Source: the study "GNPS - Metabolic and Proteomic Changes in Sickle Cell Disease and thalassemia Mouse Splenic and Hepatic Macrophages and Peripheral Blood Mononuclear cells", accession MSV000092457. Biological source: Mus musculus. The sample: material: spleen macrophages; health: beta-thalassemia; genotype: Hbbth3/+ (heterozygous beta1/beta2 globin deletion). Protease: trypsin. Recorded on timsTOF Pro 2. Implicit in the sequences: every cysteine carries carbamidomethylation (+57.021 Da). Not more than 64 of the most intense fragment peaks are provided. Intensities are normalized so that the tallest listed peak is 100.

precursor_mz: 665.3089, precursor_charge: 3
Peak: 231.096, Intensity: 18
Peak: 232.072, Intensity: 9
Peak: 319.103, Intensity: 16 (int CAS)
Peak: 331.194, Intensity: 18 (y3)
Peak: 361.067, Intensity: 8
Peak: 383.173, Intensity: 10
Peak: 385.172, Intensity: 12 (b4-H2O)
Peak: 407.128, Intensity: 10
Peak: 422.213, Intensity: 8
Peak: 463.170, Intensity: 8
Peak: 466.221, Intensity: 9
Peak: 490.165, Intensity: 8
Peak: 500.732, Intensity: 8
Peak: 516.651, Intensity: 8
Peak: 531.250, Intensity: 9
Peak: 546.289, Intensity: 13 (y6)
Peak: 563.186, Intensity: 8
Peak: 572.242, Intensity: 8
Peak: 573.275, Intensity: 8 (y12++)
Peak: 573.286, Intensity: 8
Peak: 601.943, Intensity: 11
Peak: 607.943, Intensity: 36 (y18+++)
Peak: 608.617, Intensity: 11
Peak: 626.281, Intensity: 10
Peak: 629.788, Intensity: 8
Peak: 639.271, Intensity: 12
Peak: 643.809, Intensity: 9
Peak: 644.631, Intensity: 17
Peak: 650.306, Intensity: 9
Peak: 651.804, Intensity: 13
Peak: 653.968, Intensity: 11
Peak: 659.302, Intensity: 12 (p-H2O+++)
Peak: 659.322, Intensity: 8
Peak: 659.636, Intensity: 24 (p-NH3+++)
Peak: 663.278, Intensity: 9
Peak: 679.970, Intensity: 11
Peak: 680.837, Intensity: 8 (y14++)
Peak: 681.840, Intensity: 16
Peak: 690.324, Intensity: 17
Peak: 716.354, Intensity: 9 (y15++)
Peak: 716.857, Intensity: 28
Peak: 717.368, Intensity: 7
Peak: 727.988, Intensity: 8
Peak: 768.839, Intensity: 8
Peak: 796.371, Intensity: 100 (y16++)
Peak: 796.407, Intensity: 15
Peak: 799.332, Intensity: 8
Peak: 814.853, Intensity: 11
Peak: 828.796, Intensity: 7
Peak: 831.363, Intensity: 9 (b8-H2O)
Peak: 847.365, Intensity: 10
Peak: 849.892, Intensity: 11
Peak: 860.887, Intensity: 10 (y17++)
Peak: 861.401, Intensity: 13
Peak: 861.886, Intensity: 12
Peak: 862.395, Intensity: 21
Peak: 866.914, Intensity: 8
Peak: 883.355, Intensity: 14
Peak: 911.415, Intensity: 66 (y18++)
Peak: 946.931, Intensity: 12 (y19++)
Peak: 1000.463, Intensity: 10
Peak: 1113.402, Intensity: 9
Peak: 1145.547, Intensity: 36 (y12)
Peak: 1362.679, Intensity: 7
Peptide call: TATECASKPGTTQDSAGPSK
Match probability: 0.90
Runners-up: nothing close
Modified residues: only the fixed ones
Calculated mass: 1992.9058 Da
Precursor mass error: -0.5 ppm
Bonds covered: 9 of 19
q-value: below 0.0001
Organism: Mus musculus
Order not fixed by the main ion series: S7-K8, P9-D14, S15-G17, P18-K20